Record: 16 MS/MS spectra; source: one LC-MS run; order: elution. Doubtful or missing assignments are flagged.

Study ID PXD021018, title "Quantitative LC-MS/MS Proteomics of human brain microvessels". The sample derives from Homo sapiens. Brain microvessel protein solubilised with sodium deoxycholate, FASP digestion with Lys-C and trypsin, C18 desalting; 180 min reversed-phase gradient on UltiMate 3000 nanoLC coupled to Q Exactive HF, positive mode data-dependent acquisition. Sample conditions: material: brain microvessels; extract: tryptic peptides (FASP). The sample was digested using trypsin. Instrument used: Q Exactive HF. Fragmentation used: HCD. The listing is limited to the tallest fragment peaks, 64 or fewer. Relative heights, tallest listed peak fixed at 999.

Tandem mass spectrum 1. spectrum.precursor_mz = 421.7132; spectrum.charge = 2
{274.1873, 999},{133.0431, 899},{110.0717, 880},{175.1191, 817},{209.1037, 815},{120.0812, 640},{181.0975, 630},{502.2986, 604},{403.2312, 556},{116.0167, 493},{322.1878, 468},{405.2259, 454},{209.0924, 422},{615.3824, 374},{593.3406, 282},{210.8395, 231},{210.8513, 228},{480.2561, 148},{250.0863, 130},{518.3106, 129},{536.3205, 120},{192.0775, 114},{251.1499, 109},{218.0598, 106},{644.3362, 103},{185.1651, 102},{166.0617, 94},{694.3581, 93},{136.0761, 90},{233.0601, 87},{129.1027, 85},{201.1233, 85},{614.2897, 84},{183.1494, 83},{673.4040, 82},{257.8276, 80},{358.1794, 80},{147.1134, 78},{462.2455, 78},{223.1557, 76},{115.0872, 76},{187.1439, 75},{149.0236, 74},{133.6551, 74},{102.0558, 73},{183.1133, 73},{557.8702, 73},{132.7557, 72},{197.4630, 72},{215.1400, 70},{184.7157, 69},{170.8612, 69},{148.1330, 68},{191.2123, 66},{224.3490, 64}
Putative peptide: AHITLGC[Carbamidomethyl]A (95%)
Modifications: carbamidomethylation on C7
Elemental formula: C35H59N11O11S
Precursor error: +0.3 ppm
Source protein: 2',3'-cyclic-nucleotide 3'-phosphodiesterase (CNP, P09543)
Order not fixed by the main ion series: A1-H2, T4-L5, C7-A8
Peaks accounted for: 133.0431 is Imm-C(cam); 110.0717 is Imm-H; 209.1037 is b(2); 322.1878 is b(3); 405.2259 is b(4)-H2O; 593.3406 is b(6); 250.0863 is y(2); 518.3106 is b(5)-H2O; 536.3205 is b(5)

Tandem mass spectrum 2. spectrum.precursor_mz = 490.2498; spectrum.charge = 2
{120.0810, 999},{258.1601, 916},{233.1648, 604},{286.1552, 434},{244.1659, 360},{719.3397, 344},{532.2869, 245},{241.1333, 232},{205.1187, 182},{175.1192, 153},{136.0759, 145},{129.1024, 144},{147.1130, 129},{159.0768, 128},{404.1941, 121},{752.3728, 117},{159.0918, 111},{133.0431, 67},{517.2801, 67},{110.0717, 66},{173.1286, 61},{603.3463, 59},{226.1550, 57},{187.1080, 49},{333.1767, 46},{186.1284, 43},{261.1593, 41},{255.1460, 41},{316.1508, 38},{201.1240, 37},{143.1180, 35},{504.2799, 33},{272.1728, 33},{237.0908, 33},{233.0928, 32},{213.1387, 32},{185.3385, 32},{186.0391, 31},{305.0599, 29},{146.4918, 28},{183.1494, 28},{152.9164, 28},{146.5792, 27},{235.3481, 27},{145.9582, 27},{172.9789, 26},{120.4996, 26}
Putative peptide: FISDIC[Carbamidomethyl]PK (98%)
Modifications: carbamidomethylation on C6
Elemental formula: C44H70N10O13S
Precursor error: +0.6 ppm
Source protein: CD9 antigen (CD9, P21926)
Order not fixed by the main ion series: F1-I2, S3-D4
Peaks accounted for: 120.0810 is Imm-F; 233.1648 is a(2); 244.1659 is y(2); 719.3397 is y(6); 129.1024 is y(1)-H2O; 147.1130 is y(1); 404.1941 is y(3); 133.0431 is Imm-C(cam); 517.2801 is y(4); 173.1286 is int. IS-CO; 226.1550 is y(2)-H2O; 261.1593 is b(2); 316.1508 is int. ISD; 201.1240 is int. IS

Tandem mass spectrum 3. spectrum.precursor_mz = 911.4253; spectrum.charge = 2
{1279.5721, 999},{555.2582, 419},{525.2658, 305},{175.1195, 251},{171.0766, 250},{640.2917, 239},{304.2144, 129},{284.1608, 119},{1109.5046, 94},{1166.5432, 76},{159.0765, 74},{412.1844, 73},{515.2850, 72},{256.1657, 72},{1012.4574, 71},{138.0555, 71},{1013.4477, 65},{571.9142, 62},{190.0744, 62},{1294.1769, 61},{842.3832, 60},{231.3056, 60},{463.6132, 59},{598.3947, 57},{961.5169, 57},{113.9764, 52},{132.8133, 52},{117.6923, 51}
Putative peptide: TGTP[Oxidation]GLP[Oxidation]GPP[Oxidation]GPMGPP[Oxidation]GDR (30%)
Peaks accounted for: 1279.5721 is y(13); 555.2582 is y(11)++; 525.2658 is b(6)-H2O; 175.1195 is y(1); 171.0766 is int. P[Oxidation]G; 640.2917 is y(13)++; 284.1608 is int. P[Oxidation]GL; 1109.5046 is y(11); 159.0765 is b(2); 412.1844 is b(5)-H2O; 1012.4574 is y(10); 842.3832 is y(8)

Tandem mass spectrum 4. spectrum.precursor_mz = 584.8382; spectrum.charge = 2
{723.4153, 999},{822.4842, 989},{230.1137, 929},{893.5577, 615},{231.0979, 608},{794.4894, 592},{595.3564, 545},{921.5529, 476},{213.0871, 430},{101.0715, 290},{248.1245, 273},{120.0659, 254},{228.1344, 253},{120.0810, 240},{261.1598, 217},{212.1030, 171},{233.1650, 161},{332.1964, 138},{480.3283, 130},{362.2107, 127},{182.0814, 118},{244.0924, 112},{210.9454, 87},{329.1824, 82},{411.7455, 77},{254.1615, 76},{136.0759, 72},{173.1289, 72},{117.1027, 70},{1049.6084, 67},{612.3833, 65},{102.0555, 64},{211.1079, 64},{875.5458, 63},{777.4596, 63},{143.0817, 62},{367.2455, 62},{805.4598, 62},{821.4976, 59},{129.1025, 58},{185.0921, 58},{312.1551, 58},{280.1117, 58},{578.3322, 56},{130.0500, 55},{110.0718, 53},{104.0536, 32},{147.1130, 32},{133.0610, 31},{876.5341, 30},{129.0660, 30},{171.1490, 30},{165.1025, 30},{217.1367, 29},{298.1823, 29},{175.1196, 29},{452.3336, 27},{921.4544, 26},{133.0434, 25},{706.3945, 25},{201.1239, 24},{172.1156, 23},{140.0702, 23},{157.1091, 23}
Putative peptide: RPLIDQVVQT (99%)
Modifications: none
Elemental formula: C51H89N15O16
Precursor error: +0.6 ppm
Source protein: Clathrin heavy chain 1 (CLTC, Q00610)
Order not fixed by the main ion series: R1-P2
Peaks accounted for: 723.4153 is b(6); 822.4842 is b(7); 230.1137 is y(2)-H2O; 893.5577 is a(8); 231.0979 is y(2)-NH3; 794.4894 is a(7); 595.3564 is b(5); 921.5529 is b(8); 101.0715 is Imm-Q; 248.1245 is y(2); 120.0659 is y(1); 228.1344 is int. QV; 480.3283 is b(4); 362.2107 is b(6)++; 244.0924 is int. DQ; 329.1824 is y(3)-H2O; 411.7455 is b(7)++; 254.1615 is b(2); 1049.6084 is b(9); 102.0555 is y(1)-H2O; 367.2455 is b(3); 805.4598 is b(7)-NH3; 578.3322 is b(5)-NH3; 298.1823 is b(5)++; 452.3336 is a(4); 706.3945 is b(6)-NH3

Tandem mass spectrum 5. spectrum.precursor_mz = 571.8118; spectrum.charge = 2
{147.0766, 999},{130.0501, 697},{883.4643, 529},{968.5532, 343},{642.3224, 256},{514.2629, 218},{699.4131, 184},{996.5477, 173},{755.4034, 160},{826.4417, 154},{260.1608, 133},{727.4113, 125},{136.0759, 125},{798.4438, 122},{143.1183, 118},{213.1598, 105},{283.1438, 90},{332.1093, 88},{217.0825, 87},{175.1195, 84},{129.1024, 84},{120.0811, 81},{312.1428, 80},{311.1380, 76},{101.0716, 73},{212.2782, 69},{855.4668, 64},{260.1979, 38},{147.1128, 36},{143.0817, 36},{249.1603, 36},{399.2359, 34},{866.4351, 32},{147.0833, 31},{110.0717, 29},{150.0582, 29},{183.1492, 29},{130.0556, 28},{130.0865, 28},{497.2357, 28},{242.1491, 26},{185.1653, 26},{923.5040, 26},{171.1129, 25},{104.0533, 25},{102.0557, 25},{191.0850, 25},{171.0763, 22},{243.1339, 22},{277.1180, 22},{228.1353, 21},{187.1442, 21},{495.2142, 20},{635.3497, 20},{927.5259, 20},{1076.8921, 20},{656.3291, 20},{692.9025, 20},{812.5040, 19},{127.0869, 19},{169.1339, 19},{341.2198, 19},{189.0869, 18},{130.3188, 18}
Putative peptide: RLEDQLAGLQ (99%)
Modifications: none
Elemental formula: C48H83N15O17
Precursor error: -0.1 ppm
Source protein: SUN domain-containing protein 2 (SUN2, Q9UH99)
Order not fixed by the main ion series: R1-E3
Peaks accounted for: 147.0766 is y(1); 130.0501 is y(1)-NH3; 883.4643 is b(8); 968.5532 is a(9); 642.3224 is b(5); 514.2629 is b(4); 996.5477 is b(9); 755.4034 is b(6); 826.4417 is b(7); 260.1608 is y(2); 727.4113 is a(6); 798.4438 is a(7); 143.1183 is int. GL-CO; 101.0716 is Imm-Q; 855.4668 is a(8); 399.2359 is b(3); 866.4351 is b(8)-NH3; 497.2357 is b(4)-NH3; 242.1491 is y(2)-H2O; 171.1129 is int. GL; 102.0557 is Imm-E; 243.1339 is y(2)-NH3

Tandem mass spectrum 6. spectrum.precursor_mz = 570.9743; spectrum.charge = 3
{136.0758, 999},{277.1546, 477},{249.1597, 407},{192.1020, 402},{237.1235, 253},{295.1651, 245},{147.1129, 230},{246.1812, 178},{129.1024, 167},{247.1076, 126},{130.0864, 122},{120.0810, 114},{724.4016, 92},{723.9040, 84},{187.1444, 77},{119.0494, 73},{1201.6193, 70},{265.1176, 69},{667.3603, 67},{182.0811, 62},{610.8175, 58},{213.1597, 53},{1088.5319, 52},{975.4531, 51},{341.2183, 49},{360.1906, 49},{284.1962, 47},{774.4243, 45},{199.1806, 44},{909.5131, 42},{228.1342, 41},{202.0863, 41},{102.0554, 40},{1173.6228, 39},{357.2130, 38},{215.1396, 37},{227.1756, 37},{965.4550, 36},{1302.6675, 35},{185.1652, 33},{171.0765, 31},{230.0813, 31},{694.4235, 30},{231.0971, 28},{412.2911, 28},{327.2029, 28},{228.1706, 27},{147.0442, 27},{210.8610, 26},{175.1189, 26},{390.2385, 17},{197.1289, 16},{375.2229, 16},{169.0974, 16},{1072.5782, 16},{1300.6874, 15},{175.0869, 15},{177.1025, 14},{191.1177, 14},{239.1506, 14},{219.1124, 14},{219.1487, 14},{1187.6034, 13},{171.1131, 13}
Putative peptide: YTLIVRPDNTYEVK (99%)
Modifications: none
Elemental formula: C78H123N19O24
Precursor error: +1.3 ppm
Source protein: Calreticulin (CALR, P27797)
Order not fixed by the main ion series: V5-R6, P7-N9
Peaks accounted for: 136.0758 is Imm-Y; 237.1235 is a(2); 147.1129 is y(1); 246.1812 is y(2); 129.1024 is y(1)-H2O; 247.1076 is b(2)-H2O; 130.0864 is y(1)-NH3; 724.4016 is y(12)++ iso1; 723.9040 is y(12)++; 187.1444 is int. TL-CO; 265.1176 is b(2); 667.3603 is y(11)++; 610.8175 is y(10)++; 213.1597 is int. IV; 360.1906 is b(3)-H2O; 774.4243 is y(13)++; 199.1806 is int. LI-CO; 102.0554 is Imm-E; 1173.6228 is b(10); 357.2130 is y(3)-H2O; 215.1396 is int. TL; 227.1756 is int. LI; 965.4550 is y(8); 185.1652 is int. IV-CO; 228.1706 is y(2)-H2O; 197.1289 is int. TL-H2O; 375.2229 is y(3); 1072.5782 is b(9)

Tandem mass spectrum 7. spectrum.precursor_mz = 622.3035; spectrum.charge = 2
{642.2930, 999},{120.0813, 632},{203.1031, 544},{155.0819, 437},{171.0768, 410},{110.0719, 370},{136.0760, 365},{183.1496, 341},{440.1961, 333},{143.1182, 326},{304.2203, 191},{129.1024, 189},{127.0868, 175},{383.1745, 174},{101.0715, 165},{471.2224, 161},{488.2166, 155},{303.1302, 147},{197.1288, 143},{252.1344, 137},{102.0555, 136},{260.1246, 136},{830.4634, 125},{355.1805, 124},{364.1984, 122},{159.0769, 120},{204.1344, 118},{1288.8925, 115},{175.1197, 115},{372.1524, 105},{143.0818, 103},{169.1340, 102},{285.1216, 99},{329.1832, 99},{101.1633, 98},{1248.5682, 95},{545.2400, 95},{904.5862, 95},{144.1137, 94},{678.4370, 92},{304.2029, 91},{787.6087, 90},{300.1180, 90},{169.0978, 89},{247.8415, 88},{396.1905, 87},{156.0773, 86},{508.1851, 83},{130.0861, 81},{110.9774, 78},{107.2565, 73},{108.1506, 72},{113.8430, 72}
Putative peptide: STGGISVPGPMGPS (90%)
Modifications: none
Elemental formula: C52H86N14O19S
Precursor error: +0.8 ppm
Source protein: Collagen alpha-1(I) chain (COL1A1, P02452)
Order not fixed by the main ion series: S1-G4, I5-V7, P10-M11, P13-S14
Peaks accounted for: 642.2930 is y(7); 203.1031 is y(2); 171.0768 is b(2)-H2O; 440.1961 is int. PGPMG; 383.1745 is int. PGPM; 488.2166 is y(5); 303.1302 is b(4); 252.1344 is int. PGP; 260.1246 is y(3); 285.1216 is b(4)-H2O; 329.1832 is int. TGGI; 545.2400 is y(6)

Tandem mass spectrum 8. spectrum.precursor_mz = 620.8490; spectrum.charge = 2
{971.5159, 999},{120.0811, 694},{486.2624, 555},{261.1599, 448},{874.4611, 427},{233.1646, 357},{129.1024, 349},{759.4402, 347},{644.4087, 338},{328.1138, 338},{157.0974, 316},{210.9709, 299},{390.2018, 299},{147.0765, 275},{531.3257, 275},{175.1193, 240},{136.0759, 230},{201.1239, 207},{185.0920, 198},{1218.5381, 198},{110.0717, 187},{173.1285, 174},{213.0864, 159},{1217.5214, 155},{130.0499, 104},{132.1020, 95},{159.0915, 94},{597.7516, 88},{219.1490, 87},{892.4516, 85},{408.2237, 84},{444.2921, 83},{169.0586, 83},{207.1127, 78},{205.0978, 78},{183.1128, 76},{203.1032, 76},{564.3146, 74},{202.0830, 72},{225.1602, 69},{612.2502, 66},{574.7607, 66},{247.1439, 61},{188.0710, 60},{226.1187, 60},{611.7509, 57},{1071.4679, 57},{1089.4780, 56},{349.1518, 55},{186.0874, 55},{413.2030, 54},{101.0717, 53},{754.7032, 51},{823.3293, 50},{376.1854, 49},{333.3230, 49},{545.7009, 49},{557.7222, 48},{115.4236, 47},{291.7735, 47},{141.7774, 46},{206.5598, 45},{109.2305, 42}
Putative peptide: GVLPDDLSGVIR (99%)
Modifications: none
Elemental formula: C54H93N15O18
Precursor error: +0.9 ppm
Source protein: Guanine nucleotide-binding protein G(i) subunit alpha-2 (GNAI2, P04899)
Order not fixed by the main ion series: G1-V2, G9-I11
Peaks accounted for: 971.5159 is y(9); 486.2624 is y(9)++; 874.4611 is y(8); 129.1024 is a(2); 759.4402 is y(7); 644.4087 is y(6); 328.1138 is int. PDD; 157.0974 is b(2); 531.3257 is y(5); 175.1193 is y(1); 444.2921 is y(4)

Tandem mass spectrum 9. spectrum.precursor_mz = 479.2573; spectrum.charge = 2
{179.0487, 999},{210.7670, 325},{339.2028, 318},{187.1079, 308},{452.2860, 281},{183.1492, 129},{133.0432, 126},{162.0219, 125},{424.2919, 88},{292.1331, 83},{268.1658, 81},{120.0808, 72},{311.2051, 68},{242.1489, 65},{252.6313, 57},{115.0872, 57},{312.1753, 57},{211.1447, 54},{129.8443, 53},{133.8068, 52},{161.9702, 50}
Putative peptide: LPQLVDMAA (98%)
Modifications: none
Elemental formula: C42H72N10O13S
Precursor error: -0.1 ppm
Order not fixed by the main ion series: L1-P2, V5-D6, M7-A9
Peaks accounted for: 339.2028 is b(3); 452.2860 is b(4); 183.1492 is a(2); 424.2919 is a(4); 292.1331 is y(3); 311.2051 is a(3); 211.1447 is b(2)

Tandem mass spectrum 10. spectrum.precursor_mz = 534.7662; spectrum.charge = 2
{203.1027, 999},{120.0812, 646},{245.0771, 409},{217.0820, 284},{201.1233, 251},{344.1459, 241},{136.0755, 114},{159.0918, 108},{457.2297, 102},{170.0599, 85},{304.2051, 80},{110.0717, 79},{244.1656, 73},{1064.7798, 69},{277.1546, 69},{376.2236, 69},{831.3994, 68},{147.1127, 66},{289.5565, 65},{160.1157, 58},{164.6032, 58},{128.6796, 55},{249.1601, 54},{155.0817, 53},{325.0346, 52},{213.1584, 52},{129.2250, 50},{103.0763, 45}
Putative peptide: DEVLYVFPS (95%)
Modifications: none
Elemental formula: C51H73N9O16
Precursor error: +0.3 ppm
Source protein: Lysosome membrane protein 2 (SCARB2, Q14108)
Order not fixed by the main ion series: D1-E2, Y5-F7, P8-S9
Peaks accounted for: 203.1027 is y(2); 120.0812 is Imm-F; 245.0771 is b(2); 217.0820 is a(2); 344.1459 is b(3); 136.0755 is Imm-Y; 457.2297 is b(4); 277.1546 is int. LY; 376.2236 is int. VLY; 249.1601 is int. LY-CO; 213.1584 is int. VL

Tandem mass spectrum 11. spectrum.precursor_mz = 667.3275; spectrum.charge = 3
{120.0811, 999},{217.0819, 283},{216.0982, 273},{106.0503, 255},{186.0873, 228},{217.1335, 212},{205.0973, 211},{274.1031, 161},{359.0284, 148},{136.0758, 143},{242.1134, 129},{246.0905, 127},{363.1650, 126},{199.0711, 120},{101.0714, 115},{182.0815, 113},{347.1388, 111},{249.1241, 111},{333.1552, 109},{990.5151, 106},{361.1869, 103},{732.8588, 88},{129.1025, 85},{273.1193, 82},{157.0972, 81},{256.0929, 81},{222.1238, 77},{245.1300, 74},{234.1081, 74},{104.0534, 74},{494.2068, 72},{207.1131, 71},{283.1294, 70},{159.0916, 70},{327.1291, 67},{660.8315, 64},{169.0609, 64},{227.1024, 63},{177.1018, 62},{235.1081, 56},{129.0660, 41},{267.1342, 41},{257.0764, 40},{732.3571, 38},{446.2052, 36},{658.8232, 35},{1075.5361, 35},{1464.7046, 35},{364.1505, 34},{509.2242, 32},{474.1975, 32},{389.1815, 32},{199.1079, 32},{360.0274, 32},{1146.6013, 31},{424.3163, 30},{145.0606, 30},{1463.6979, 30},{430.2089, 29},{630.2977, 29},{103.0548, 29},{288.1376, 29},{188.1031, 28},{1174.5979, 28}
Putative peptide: SGPFGQIFRPDNFVFGQS (99%)
Modifications: none
Elemental formula: C93H130N24O26
Precursor error: +0.9 ppm
Order not fixed by the main ion series: S1-G2, Q6-R9, P10-N12, V14-G16
Peaks accounted for: 120.0811 is Imm-F; 217.0819 is y(2)-NH3; 216.0982 is y(2)-H2O; 106.0503 is y(1); 186.0873 is int. GQ; 217.1335 is int. PF-CO; 205.0973 is int. FG; 274.1031 is y(3)-NH3; 242.1134 is b(3); 101.0714 is Imm-Q; 333.1552 is int. FGQ; 990.5151 is b(9); 361.1869 is a(4); 273.1193 is y(3)-H2O; 245.1300 is int. PF; 234.1081 is y(2); 327.1291 is int. PDN; 177.1018 is int. FG-CO; 732.3571 is b(13)++; 446.2052 is b(5); 658.8232 is b(12)++; 1464.7046 is b(13) iso1; 474.1975 is int. PDNF; 389.1815 is b(4); 145.0606 is b(2); 1463.6979 is b(13); 430.2089 is int. PFGQ

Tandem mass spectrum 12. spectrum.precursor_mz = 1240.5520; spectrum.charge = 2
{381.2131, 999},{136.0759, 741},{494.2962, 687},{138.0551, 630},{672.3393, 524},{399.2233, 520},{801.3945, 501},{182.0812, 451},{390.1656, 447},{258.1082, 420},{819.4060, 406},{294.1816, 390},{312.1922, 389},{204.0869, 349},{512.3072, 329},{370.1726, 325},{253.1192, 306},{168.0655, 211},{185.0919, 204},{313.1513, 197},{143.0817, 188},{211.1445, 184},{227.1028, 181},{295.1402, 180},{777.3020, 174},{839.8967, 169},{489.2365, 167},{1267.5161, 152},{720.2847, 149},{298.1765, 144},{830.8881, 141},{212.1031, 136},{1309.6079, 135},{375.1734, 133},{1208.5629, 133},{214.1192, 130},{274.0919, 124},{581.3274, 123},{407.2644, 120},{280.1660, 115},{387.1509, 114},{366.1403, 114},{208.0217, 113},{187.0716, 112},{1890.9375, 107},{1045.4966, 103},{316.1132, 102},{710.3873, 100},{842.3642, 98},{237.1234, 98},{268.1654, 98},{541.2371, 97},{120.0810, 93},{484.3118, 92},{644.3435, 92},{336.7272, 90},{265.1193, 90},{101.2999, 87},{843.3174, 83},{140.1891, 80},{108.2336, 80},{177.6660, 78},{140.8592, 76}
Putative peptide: SPLTIC[Carbamidomethyl]FPEYTGPNTYEDAAAY (99%)
Modifications: carbamidomethylation on C6
Elemental formula: C112H158N24O38S
Precursor error: +0.2 ppm
Source protein: Guanine nucleotide-binding protein G(o) subunit alpha (GNAO1, P09471)
Order not fixed by the main ion series: S1-P2, P8-E9, G12-A20
Peaks accounted for: 381.2131 is b(4)-H2O; 136.0759 is Imm-Y; 494.2962 is b(5)-H2O; 672.3393 is b(6); 399.2233 is b(4); 801.3945 is b(7)-H2O; 182.0812 is y(1); 390.1656 is int. PEY; 258.1082 is int. DAA; 819.4060 is b(7); 294.1816 is int. PLT-H2O; 312.1922 is int. PLT; 512.3072 is b(5); 370.1726 is int. TGPN; 253.1192 is y(2); 185.0919 is b(2); 313.1513 is int. PNT; 143.0817 is int. AA; 211.1445 is int. PL; 227.1028 is int. PE; 295.1402 is int. PNT-H2O; 720.2847 is int. PNTYED; 298.1765 is b(3); 212.1031 is int. PN; 1309.6079 is b(11); 1208.5629 is b(10); 214.1192 is int. AAA; 280.1660 is b(3)-H2O; 387.1509 is int. EDAA; 187.0716 is int. DA; 1045.4966 is b(9); 316.1132 is int. EDA; 237.1234 is int. YT-CO; 120.0810 is Imm-F; 484.3118 is a(5); 644.3435 is a(6); 265.1193 is int. YT

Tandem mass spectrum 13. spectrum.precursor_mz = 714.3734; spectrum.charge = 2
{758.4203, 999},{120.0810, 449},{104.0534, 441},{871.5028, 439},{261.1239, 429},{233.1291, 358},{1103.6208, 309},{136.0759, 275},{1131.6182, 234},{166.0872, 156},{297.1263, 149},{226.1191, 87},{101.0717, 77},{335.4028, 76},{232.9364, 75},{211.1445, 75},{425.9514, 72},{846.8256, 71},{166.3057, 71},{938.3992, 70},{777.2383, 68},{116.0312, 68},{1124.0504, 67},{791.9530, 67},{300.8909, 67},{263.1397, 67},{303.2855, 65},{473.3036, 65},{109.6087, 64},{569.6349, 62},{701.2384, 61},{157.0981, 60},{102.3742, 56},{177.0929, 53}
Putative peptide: LRPLYDIPYMF (80%)
Peaks accounted for: 758.4203 is b(6); 120.0810 is Imm-F; 104.0534 is Imm-M; 871.5028 is b(7); 261.1239 is int. PY; 233.1291 is int. PY-CO; 1103.6208 is a(9); 136.0759 is Imm-Y; 1131.6182 is b(9); 166.0872 is y(1); 297.1263 is y(2); 211.1445 is int. PL

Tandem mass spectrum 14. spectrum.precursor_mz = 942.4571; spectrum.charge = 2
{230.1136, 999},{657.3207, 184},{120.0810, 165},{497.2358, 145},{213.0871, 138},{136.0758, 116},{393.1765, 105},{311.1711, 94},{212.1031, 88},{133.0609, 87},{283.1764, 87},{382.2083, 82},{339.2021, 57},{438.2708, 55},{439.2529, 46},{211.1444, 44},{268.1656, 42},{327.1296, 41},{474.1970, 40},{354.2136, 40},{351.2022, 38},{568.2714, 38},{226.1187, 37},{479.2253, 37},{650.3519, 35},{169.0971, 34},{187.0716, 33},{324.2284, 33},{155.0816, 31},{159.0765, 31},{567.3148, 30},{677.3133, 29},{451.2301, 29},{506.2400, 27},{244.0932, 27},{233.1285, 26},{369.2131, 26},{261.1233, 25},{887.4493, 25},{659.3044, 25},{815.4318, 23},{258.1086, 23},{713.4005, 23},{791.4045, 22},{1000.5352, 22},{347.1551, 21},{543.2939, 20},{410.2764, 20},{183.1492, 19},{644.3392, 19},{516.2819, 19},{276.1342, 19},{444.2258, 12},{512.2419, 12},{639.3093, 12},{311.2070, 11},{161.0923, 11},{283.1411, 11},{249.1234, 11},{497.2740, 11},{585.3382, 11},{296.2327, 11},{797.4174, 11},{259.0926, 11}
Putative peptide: LGTEEFPLIDQTFYPN (90%)
Modifications: none
Elemental formula: C88H126N18O28
Precursor error: +0.4 ppm
Source protein: Synapsin-1 (SYN1, P17600)
Order not fixed by the main ion series: L1-F6, P7-L8, D10-F13
Peaks accounted for: 230.1136 is y(2); 120.0810 is Imm-F; 213.0871 is y(2)-NH3; 136.0758 is Imm-Y; 393.1765 is y(3); 212.1031 is y(2)-H2O; 133.0609 is y(1); 439.2529 is int. PLID; 211.1444 is int. PL; 324.2284 is int. PLI; 159.0765 is int. GT; 567.3148 is int. PLIDQ; 677.3133 is b(6); 244.0932 is int. DQ; 233.1285 is int. YP-CO; 261.1233 is int. YP; 887.4493 is b(8); 659.3044 is b(6)-H2O; 1000.5352 is b(9); 183.1492 is int. PL-CO; 249.1234 is int. TF; 259.0926 is int. EE

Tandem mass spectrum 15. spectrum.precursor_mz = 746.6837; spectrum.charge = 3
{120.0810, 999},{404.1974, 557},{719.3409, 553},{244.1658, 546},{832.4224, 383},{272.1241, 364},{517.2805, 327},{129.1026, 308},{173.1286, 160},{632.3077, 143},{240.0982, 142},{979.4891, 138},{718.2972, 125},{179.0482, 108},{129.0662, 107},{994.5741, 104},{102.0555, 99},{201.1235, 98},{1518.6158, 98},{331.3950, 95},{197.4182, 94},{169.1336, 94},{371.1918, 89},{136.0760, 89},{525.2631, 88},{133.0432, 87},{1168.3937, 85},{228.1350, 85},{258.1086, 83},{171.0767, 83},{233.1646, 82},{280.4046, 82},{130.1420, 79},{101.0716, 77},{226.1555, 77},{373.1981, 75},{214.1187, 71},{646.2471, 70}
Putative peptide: LNC[Carbamidomethyl]C[Carbamidomethyl]GLAGGVEQFISDIC[Carbamidomethyl]PK (90%)
Modifications: carbamidomethylation on C3, carbamidomethylation on C4 and carbamidomethylation on C18
Elemental formula: C94H152N26O31S3
Precursor error: +0.6 ppm
Source protein: CD9 antigen (CD9, P21926)
Order not fixed by the main ion series: L1-N2, C3-L6, A7-Q12, P19-K20
Peaks accounted for: 120.0810 is Imm-F; 404.1974 is y(3); 719.3409 is y(6); 244.1658 is y(2); 832.4224 is y(7); 517.2805 is y(4); 129.1026 is y(1)-H2O; 173.1286 is int. IS-CO; 632.3077 is y(5); 240.0982 is int. EQ-H2O; 979.4891 is y(8); 718.2972 is b(6); 129.0662 is int. AG; 102.0555 is Imm-E; 201.1235 is int. IS; 133.0432 is Imm-C(cam); 228.1350 is b(2); 258.1086 is int. EQ; 101.0716 is Imm-Q; 226.1555 is y(2)-H2O; 214.1187 is int. GGV

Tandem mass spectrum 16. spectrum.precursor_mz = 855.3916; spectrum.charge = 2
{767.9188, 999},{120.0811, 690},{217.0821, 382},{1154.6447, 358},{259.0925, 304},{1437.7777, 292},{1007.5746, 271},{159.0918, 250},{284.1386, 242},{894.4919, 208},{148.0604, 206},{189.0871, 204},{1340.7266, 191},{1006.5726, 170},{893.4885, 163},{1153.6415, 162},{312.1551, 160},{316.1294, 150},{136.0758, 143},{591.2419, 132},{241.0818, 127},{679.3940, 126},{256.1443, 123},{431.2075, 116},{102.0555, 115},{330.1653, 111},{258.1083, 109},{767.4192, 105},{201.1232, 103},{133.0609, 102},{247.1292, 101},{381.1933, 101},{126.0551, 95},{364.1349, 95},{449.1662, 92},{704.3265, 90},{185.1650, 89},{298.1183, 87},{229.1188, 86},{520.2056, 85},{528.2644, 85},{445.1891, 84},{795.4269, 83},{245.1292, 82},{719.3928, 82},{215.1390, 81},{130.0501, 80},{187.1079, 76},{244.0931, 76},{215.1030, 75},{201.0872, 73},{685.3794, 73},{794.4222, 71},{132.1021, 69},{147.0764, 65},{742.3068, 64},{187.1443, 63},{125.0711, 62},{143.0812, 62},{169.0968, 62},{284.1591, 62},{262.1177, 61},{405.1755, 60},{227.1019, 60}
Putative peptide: AAFDDAIAELDTLSEE (90%)
Modifications: none
Elemental formula: C73H112N16O31
Precursor error: +0.4 ppm
Source protein: 14-3-3 protein epsilon (YWHAE, P62258)
Order not fixed by the main ion series: F3-D4, A8-L13, S14-E15
Peaks accounted for: 120.0811 is Imm-F; 259.0925 is y(2)-H2O; 148.0604 is y(1); 591.2419 is b(6); 102.0555 is Imm-E; 364.1349 is y(3); 704.3265 is b(7); 520.2056 is b(5); 130.0501 is y(1)-H2O; 125.0711 is b(2)-H2O; 143.0812 is b(2); 405.1755 is b(4)